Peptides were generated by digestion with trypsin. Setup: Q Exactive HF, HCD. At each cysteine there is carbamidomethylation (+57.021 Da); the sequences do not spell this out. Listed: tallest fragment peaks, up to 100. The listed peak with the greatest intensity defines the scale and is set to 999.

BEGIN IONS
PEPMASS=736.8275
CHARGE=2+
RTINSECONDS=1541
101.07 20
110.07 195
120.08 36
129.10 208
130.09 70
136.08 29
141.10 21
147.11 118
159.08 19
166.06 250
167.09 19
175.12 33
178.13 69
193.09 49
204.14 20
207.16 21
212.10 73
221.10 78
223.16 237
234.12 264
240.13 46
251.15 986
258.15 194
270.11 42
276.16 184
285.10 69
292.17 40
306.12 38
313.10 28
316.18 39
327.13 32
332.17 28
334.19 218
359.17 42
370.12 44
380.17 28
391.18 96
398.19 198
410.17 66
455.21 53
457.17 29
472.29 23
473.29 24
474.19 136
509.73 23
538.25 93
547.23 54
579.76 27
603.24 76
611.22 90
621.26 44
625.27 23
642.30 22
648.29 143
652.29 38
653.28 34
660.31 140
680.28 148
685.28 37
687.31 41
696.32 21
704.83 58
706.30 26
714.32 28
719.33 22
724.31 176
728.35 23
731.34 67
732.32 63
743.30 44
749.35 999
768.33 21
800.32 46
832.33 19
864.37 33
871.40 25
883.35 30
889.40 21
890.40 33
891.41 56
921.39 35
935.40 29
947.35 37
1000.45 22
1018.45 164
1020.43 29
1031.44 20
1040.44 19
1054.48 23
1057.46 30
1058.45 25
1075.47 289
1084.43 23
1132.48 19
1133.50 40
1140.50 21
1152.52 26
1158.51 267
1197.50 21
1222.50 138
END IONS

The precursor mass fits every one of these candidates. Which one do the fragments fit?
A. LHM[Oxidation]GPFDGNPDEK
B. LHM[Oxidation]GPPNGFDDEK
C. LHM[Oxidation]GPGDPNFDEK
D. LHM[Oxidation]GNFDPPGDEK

The answer is C. The number of matched b and y ions is 13 for A, 14 for B, 19 for C and 13 for D.

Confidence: confident
Annotation:
y6	749.35
b2	251.15
y10	1075.47
y11-64	1158.51
a2	223.16
b3-64	334.19
y1-18	129.10
b3	398.19
imm(H)	110.07
y2-18	258.15
y2	276.16
b7	724.31
y9	1018.45
y12^2+	680.28
y12-64^2+	648.29
b7-64	660.31
y11	1222.50
int(DPNF)	474.19
y1	147.11
y3	391.18
y4	538.25
y11-17^2+	603.24
int(PN)	212.10
y1-17	130.09
int(HM[Oxidation])	285.10
y6-18	731.34
y6-17	732.32
p-64^2+	704.83
b4	455.21
int(PNF)	359.17
int(PGD)	270.11
b11-64	1133.50
y5	652.29
imm(F)	120.08
y8	921.39
y7	864.37
int(DPN)	327.13
y10-18	1057.46
b9	935.40
b3-18	380.17
b7-18	706.30
y10-17	1058.45
b9-64	871.40
y9^2+	509.73
y9-18	1000.45
b11	1197.50